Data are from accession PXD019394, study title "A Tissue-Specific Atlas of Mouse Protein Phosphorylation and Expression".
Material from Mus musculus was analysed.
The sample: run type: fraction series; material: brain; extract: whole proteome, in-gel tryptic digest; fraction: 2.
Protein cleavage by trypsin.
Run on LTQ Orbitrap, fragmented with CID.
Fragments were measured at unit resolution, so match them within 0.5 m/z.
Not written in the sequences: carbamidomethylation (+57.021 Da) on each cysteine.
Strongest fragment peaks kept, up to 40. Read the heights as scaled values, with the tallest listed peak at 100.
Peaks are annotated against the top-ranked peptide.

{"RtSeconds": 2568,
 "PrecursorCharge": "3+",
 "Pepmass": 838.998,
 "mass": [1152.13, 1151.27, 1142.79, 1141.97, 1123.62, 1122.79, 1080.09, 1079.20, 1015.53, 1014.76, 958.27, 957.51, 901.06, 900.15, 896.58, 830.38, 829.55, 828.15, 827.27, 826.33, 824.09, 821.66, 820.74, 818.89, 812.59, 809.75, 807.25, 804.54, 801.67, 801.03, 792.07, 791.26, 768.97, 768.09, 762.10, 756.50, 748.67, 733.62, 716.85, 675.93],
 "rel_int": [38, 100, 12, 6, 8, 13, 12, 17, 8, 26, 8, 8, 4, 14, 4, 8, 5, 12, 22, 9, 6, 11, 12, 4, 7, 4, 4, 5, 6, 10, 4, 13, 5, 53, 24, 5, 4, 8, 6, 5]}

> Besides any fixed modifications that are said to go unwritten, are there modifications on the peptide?
No, there is none to report.

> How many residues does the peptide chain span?
22 residues in total.

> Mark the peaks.
675.93 (y11^2+), 768.09 (y20^3+), 791.26 (y13^2+), 826.33 (y14^2+), 900.15 (y15^2+), 957.51 (y16^2+), 1014.76 (y17^2+), 1079.20 (y18^2+), 1122.79 (y19^2+), 1151.27 (y20^2+)

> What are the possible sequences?
DVGSENDFADDEHSTFEDNESR, probability 0.99